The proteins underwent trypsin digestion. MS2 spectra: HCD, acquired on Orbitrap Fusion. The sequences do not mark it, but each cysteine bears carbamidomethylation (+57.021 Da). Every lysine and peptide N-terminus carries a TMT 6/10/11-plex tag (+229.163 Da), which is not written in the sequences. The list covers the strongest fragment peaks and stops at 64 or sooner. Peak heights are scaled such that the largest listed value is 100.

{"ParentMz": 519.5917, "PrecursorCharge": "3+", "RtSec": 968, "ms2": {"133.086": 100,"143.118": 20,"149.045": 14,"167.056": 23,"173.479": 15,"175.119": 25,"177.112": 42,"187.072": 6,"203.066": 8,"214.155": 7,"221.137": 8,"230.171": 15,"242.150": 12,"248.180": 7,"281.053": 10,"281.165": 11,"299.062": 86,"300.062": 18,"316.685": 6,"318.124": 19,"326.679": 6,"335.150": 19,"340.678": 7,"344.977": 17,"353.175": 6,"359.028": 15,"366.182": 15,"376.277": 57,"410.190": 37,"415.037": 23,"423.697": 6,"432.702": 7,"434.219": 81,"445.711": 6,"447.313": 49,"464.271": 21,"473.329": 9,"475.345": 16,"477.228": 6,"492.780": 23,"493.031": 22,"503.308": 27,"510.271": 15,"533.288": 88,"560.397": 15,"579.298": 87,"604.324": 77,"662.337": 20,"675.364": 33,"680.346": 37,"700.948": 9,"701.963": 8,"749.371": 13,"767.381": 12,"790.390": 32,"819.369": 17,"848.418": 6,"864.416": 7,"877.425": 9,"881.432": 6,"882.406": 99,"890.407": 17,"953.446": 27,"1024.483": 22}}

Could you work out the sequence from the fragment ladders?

Precursor neutral mass is 1555.753 Da (m/z 519.5917, charge state 3+).

y series, read from the C-terminus, starting from water plus a proton (19.018):
y1 175.119: +156.101 = R
y2 335.150: +160.031 = C(+57.02)
y3 434.219: +99.069 = V
y4 533.288: +99.069 = V
y5 604.324: +71.036 = A
y6 675.364: +71.040 = A
y7 790.390: +115.026 = D
y8 877.425: +87.035 = S
From the end of the y ladder to the whole peptide (MH+): 679.34 = an unassigned stretch

b ions in order from the N-terminus, measured from a proton (1.007):
b2 464.271: +463.264 = a gap (could be A + Y, or F + S, or H + P, after taking off the terminal +229.16, in either order)
b3 579.298: +115.027 = D
b4 680.346: +101.048 = T
b5 767.381: +87.035 = S
b6 882.406: +115.025 = D
b7 953.446: +71.040 = A
b8 1024.483: +71.037 = A

Sequence with mass gaps: <gap 463.264>DTSDAAVVCR.

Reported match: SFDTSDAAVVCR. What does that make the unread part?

463.264: (tmt)-SF, 463.263 by calculation
The peptide's calculated mass is 1555.750 Da.

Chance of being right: 0.99
Fragment annotation: y1 at 175.119, y2 at 335.150, y3 at 434.219, y4 at 533.288, y5 at 604.324, y6 at 675.364, y7 at 790.390, y8 at 877.425, b2 at 464.271, b3 at 579.298, b4 at 680.346, b5 at 767.381, b6 at 882.406, b7 at 953.446, b8 at 1024.483, y2-NH3 at 318.124, b4-H2O at 662.337, b5-H2O at 749.371, int(DA) at 187.072, int(SD) at 203.066, int(AAV) at 242.150, tag ion at 230.171